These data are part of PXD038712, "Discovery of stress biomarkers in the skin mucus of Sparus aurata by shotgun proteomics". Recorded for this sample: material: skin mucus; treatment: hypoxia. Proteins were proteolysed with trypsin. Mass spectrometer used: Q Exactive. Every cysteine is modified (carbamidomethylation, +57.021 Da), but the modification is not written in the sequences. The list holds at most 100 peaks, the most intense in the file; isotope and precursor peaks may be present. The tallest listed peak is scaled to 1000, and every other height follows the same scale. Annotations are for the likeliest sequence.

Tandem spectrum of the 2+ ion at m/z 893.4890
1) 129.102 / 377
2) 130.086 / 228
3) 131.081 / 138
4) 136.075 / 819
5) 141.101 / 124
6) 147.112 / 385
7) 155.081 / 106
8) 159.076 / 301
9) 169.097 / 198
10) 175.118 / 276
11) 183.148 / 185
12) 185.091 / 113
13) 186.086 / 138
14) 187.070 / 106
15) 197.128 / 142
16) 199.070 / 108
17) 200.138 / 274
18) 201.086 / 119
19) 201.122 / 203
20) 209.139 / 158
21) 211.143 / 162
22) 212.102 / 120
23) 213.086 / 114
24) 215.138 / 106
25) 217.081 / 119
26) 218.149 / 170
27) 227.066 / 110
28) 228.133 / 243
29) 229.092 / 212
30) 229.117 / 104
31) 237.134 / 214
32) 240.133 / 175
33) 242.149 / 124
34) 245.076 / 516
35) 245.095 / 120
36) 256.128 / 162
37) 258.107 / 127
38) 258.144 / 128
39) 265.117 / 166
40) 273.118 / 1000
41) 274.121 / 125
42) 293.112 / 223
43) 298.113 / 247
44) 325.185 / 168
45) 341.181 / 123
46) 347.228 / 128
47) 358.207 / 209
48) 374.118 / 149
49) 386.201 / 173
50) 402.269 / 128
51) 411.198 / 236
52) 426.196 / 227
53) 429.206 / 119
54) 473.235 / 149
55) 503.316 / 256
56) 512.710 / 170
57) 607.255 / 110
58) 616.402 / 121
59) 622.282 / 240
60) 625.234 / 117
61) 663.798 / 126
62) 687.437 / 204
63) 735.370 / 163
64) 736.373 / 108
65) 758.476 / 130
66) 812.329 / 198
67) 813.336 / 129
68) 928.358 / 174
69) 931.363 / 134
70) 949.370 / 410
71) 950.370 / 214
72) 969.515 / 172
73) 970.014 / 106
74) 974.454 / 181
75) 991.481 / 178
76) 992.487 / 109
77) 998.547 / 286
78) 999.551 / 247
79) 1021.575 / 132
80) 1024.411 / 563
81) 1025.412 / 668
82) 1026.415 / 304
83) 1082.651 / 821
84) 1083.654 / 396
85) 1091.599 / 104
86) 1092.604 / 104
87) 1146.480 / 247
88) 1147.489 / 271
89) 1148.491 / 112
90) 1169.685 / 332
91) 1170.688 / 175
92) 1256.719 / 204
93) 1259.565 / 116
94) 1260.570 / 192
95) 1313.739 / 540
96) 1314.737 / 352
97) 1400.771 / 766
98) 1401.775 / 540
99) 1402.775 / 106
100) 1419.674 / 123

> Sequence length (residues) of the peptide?
The peptide is 19 residues long.

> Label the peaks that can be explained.
ion	m/z
b3	273.118
y11	1082.651
y15	1400.771
y15 isotope	1401.775
y14	1313.739
y11 isotope	1083.654
y1	147.112
y1-H2O	129.102
y14 isotope	1314.737
y12	1169.685
b2	159.076
y2-H2O	200.138
y5	503.316
y1-NH3	130.086
a4	358.207
y13	1256.719
y7	687.437
y2-NH3	201.122
int(LSG-H2O)	240.133
y12 isotope	1170.688
b4	386.201
y2	218.149
int(PNL)	325.185
b5	473.235
a2	131.081
y8	758.476
int(LSG)	258.144
y4	402.269
b3 isotope	274.121
y6	616.402
y15 2nd isotope	1402.775

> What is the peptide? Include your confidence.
{"SANLSGSSPNLAALTALAK": "99%"}
Apparently also in the isolation window: TGEDMHTVGFAIYEVPDEYCGQR/3 at m/z 892.06, with y1 175.118, y6 812.329, y8 1024.411, b11 1146.480, b12 1259.565